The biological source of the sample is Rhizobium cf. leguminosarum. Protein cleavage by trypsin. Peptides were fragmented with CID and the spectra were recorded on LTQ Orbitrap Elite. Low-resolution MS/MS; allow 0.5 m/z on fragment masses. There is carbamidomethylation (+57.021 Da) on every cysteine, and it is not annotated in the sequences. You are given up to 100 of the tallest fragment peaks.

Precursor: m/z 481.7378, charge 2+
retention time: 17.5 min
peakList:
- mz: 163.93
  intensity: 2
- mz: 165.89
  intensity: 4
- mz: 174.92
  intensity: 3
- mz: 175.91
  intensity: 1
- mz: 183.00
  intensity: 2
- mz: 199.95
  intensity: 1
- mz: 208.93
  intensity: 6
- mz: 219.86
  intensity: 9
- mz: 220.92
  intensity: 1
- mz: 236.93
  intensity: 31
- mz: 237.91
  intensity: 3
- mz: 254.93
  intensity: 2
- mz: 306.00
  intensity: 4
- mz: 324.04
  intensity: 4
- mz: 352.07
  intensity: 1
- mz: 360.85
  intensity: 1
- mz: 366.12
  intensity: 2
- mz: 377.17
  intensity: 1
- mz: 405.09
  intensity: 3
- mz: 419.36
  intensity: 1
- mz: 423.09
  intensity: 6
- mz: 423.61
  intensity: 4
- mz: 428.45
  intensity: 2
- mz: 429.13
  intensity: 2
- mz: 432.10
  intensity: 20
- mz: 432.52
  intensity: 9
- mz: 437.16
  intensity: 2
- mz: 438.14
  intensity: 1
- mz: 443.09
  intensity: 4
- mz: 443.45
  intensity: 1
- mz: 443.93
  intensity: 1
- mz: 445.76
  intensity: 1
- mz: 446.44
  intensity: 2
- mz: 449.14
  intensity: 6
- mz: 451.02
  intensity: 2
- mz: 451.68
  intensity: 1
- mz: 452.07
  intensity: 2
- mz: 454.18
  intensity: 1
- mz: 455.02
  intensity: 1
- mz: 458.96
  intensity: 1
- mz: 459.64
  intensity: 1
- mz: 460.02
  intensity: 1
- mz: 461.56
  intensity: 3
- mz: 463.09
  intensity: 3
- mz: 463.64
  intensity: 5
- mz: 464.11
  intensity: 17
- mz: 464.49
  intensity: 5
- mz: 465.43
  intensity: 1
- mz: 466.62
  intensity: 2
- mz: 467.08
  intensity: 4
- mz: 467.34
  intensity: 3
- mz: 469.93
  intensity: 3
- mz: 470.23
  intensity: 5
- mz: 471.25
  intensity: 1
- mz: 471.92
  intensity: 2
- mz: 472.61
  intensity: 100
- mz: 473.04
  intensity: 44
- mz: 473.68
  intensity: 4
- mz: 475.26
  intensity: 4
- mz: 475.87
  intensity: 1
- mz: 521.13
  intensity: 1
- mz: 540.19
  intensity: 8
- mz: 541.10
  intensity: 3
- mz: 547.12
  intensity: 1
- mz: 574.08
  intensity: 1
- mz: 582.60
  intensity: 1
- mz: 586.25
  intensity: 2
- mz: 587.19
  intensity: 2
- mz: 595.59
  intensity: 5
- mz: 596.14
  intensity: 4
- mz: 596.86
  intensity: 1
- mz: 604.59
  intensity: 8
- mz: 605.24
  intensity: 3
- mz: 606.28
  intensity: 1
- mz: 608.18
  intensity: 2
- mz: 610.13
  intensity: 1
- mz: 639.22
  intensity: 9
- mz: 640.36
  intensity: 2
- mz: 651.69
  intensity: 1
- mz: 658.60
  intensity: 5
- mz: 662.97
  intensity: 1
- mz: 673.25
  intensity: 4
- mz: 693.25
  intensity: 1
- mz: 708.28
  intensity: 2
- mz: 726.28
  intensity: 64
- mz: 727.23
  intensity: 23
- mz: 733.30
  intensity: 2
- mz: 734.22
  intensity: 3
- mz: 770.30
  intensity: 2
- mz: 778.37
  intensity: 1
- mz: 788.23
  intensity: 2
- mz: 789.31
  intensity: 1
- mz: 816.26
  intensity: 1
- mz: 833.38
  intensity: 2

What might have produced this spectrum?
VHSVYSDR (secure)

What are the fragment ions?
236.93 b2+
306.00 b3-H2O+
324.04 b3+
405.09 b4-H2O+
432.10 y7++
472.61 parent-H2O++
540.19 y4+
541.10 y4+ M+1
639.22 y5+
640.36 y5+ M+1
673.25 b6+
708.28 y6-H2O+
726.28 y6+
727.23 y6+ M+1
788.23 b7+
789.31 b7+ M+1

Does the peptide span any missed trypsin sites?
None were missed.

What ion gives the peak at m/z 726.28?
For m/z 726.28, the assignment is y6+: the last 6 residues (SVYSDR), charge 1+.